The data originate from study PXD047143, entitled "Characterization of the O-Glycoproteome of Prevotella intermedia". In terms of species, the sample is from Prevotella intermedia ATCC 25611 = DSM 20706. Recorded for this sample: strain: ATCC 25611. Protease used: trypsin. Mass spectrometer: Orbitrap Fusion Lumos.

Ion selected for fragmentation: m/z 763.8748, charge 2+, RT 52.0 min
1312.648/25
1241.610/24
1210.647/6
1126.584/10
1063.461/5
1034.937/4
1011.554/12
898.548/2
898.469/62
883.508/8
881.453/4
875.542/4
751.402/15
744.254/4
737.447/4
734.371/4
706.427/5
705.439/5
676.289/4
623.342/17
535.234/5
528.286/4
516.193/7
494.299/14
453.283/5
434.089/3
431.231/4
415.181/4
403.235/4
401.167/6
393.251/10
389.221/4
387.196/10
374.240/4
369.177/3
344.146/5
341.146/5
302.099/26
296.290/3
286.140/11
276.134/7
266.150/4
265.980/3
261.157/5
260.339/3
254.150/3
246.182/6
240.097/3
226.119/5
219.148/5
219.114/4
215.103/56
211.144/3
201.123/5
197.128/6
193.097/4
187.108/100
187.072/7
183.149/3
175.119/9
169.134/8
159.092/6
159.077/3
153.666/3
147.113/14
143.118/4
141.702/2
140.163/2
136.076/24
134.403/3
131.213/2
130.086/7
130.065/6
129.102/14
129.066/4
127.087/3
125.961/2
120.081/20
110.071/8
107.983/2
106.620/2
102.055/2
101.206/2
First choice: DVADDIFQETFVK
Estimated probability: 0.99
Theoretical neutral mass: 1525.7300 Da; Precursor mass error: +3.3 ppm; Bond coverage: 11 of 12; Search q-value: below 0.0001; Precursor neutral mass: 1525.735 Da; Stretches of unproven order: D1-V2
Interpreted peaks: 147.113 -> y1, 246.182 -> y2, 393.251 -> y3, 494.299 -> y4, 623.342 -> y5, 751.402 -> y6, 898.469 -> y7, 1011.554 -> y8, 1126.584 -> y9, 1241.610 -> y10, 1312.648 -> y11, 215.103 -> b2, 286.140 -> b3, 401.167 -> b4, 516.193 -> b5, 129.102 -> y1-H2O, 130.086 -> y1-NH3, 734.371 -> y6-NH3, 187.108 -> a2, 159.077 -> int(AD-CO), 187.072 -> int(AD), 276.134 -> int(FQ), 302.099 -> int(ADD), 344.146 -> int(DDI), 389.221 -> int(IFQ), 415.181 -> int(ADDI), 102.055 -> immonium E, 120.081 -> immonium F
Likely co-fragmented peptide: GKGPIPSVFPVGYDGIAFIINK, 3+, precursor 763.76. Ions: 261.157 -> y2, 374.240 -> y3, 453.283 -> b5, 875.542 -> y8, 883.508 -> b9, 1210.647 -> y11